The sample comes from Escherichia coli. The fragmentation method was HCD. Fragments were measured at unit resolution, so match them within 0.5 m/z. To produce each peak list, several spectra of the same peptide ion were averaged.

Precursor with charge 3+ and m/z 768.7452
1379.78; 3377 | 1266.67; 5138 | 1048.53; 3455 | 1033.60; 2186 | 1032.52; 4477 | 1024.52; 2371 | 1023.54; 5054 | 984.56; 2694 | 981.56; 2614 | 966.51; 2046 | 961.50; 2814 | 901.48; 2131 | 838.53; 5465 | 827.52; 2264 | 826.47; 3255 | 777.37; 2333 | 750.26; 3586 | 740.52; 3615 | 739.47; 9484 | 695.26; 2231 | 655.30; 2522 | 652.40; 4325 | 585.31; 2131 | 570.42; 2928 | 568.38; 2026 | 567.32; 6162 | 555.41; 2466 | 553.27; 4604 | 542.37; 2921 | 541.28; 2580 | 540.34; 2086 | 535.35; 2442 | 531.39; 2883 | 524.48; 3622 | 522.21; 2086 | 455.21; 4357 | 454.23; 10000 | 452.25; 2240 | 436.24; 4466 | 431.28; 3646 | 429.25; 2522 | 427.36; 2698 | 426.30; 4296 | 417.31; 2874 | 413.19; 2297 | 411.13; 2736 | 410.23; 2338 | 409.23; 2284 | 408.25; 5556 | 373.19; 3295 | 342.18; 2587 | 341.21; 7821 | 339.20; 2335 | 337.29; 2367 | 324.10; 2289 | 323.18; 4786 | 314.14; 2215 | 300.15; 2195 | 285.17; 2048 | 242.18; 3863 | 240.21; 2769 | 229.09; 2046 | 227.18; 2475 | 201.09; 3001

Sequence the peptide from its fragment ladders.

Neutral mass 2303.214 Da (precursor m/z 768.7452, 3+).

Reading the y ions from the C-terminus, with water plus a proton (19.018) as the start:
y(n) 337.29: +318.27 = residues not identified by this step
y(n) 452.25: +114.96 = D
y(n) 553.27: +101.02 = T
y(n) 652.40: +99.13 = V
y(n) 739.47: +87.07 = S
y(n) 838.53: +99.06 = V
y(n) 966.51: +127.98 = K/Q
y(n) 1023.54: +57.03 = G
y(n) 1266.67: +243.13 = possibly D + K/Q, or E + N, or G + W, or R + S
y(n) 1379.78: +113.11 = L/I
Whole peptide (MH+) minus the last y ion: 924.44 = residues not identified by this step

Start at 1.007 (a proton) and follow the b series from the N-terminus:
b(n) 240.21: +239.20 = residues not identified by this step
b(n) 341.21: +101.00 = T
b(n) 454.23: +113.02 = L/I
b(n) 567.32: +113.09 = L/I
b(n) 695.26: +127.94 = K/Q
b(n) 826.47: +131.21 = M

Given the precursor mass, the b ion at 826.47 and the y ion at 1379.78 break bonds that are 98.98 apart: V

These steps get as far as {239.20}TLL(K/Q)MVL{243.13}G(K/Q)VSVTD{318.27}, leaving the gaps open. Each L may be isoleucine.

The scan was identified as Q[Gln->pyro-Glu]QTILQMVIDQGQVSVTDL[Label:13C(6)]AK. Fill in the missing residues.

239.20 Da is Q[Gln->pyro-Glu]Q, whose residues add up to 239.091.
243.13 Da is DQ, whose residues add up to 243.086.
318.27 Da is L[Label:13C(6)]AK, whose residues add up to 318.236.
Peptide mass: 2303.214 Da (calculated).

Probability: 0.99
Fragment annotation: 454.23 [b4], 739.47 [y7], 341.21 [b3], 567.32 [b5], 838.53 [y8], 1266.67 [y12], 1023.54 [y10], 323.18 [b3-H2O], 553.27 [y5], 436.24 [b4-H2O], 652.40 [y6], 740.52 [y7 isotope], 1379.78 [y13], 826.47 [b7], 201.09 [y2-NH3], 240.21 [b2], 984.56 [b18++], 535.35 [y5-H2O], 1024.52 [y10 isotope], 337.29 [y3], 452.25 [y4], 695.26 [b6], 966.51 [y9], 568.38 [b5 isotope]